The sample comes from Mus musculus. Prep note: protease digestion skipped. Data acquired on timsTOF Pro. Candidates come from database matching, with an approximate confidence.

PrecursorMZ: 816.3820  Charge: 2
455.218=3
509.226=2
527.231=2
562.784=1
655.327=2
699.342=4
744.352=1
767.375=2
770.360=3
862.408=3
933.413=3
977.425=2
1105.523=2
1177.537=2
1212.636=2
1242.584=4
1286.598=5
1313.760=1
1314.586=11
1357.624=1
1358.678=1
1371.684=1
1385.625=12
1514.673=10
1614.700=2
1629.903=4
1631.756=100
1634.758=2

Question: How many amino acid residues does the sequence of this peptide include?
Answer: The peptide has 14 residues.

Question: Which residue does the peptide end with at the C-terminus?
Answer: That is valine (V).

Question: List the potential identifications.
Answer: SCAKHKDYPFHAEV
ID confidence: 99%

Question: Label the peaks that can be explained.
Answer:
- 455.22: y4
- 509.23: b5-H2O
- 527.23: b5
- 655.33: b6
- 699.34: y6
- 770.36: b7
- 862.41: y7
- 933.41: b8
- 977.43: y8
- 1105.52: y9
- 1177.54: b10
- 1242.58: y10
- 1286.60: a11
- 1314.59: b11
- 1385.63: b12
- 1514.67: b13
- 1631.76: parent

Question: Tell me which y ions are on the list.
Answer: y4, y6, y7, y8, y9 and y10.

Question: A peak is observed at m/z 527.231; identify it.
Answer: The m/z 527.231 peak is b5, meaning the first 5 residues (SCAKH), charge 1+.

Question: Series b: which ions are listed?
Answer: b5, b6, b7, b8, b10, b11, b12 and b13.

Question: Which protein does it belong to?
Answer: Aldo-keto reductase family 1 member B1 (Akr1b1, P45376), residues 303 to 316.